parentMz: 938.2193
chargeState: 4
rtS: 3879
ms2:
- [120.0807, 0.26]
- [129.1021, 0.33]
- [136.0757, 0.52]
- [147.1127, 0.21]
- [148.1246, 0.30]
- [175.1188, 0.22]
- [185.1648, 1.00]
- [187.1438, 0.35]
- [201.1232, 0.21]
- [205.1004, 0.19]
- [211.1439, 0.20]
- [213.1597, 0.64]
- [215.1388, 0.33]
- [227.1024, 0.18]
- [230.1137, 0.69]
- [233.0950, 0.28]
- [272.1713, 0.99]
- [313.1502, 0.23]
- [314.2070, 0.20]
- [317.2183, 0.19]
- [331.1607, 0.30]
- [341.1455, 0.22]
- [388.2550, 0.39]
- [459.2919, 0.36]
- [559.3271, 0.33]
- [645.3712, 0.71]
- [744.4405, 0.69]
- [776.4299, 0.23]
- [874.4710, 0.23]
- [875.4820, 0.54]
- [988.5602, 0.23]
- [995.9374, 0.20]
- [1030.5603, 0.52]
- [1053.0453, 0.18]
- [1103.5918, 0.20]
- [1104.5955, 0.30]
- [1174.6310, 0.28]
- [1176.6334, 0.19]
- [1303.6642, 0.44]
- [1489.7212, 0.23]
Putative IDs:
  VLTQTMVTSADEGGLHTKDGEYIEADLMVWAAGIK, probability 0.90
Elemental formula: C164H261N41O55S2 | Precursor mass error: +4.1 ppm | Share of listed intensity explained: 68% | From protein: Type II NADH:quinone oxidoreductase (ndh, P00393) | Residues: 243-277 | Observed mass: 3748.848 Da
Peak identities:
147.11 → y1
317.22 → y3
388.26 → y4
459.29 → y5
645.37 → y6
744.44 → y7
875.48 → y8
988.56 → y9
1103.59 → y10
1174.63 → y11
1303.66 → y12
213.16 → b2
314.21 → b3
874.47 → b8
129.10 → y1-H2O
185.16 → a2
187.14 → int(LT-CO)
201.12 → int(VT)
205.10 → int(TM-CO)
215.14 → int(LT)
230.11 → int(TQ)
233.10 → int(TM)
313.15 → int(TQT-H2O)
331.16 → int(TQT)
136.08 → Y immonium

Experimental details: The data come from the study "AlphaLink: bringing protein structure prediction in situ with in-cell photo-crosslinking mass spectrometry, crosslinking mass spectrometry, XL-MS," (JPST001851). Species of origin: Escherichia coli. Escherichia coli K12 cells were grown with the photo-reactive amino acid photo-leucine and UV crosslinked in vivo; the membrane fraction was digested and crosslinked peptides enriched by strong cation exchange and size-exclusion chromatography. The crosslinks serve as distance restraints for AlphaLink, a modified AlphaFold2 that integrates experimental contacts into structure prediction. Recorded for this sample: run type: fraction series; strain: K12; material: cells; treatment: photo-leucine labelling and in-cell UV crosslinking; dose: 0.75 mM photo-leucine; time: 22 h growth; medium: M9 minimal medium with 0.2% glucose; extract: membrane fraction, crosslinked peptides enriched by SCX and SEC; fraction: SCX18_SEC6. Proteolysis: trypsin. Data were collected on Orbitrap Fusion Lumos.